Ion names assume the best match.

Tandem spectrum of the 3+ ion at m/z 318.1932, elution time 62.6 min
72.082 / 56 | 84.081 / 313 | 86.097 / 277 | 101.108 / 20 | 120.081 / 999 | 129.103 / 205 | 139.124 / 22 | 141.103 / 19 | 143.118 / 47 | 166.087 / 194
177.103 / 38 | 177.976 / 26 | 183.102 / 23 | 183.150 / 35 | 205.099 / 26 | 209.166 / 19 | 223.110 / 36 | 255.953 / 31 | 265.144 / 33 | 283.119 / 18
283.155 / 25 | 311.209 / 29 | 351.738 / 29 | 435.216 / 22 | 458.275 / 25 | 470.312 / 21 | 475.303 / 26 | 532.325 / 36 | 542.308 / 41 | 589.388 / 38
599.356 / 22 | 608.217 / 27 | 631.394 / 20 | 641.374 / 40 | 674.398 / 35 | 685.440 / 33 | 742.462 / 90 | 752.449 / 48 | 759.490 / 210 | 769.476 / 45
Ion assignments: imm V = 72.082, imm K-NH3 = 84.081, imm L/I = 86.097, a1 = 101.108, imm F = 120.081, y1 = 166.087, y2-H2O = 205.099, y2 = 223.110, b6-H2O = 599.356, b8-H2O = 769.476
What it could be:
* KVGKFGLGF (prob. 85%)
Mods: none
Formula: C47H73N11O10
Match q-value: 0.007
Protein: Sacsin (SACS, Q9NZJ4)
Residues: 1552-1560
Taxon: Homo sapiens
Order not fixed by the main ion series: K1-L7

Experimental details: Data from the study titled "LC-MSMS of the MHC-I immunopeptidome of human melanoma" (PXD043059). The analysed material came from Homo sapiens. Conditions of this sample: extract: MHC class I immunoprecipitated peptides. Digestion protocol: none (no protease). The spectra were recorded on orbitrap.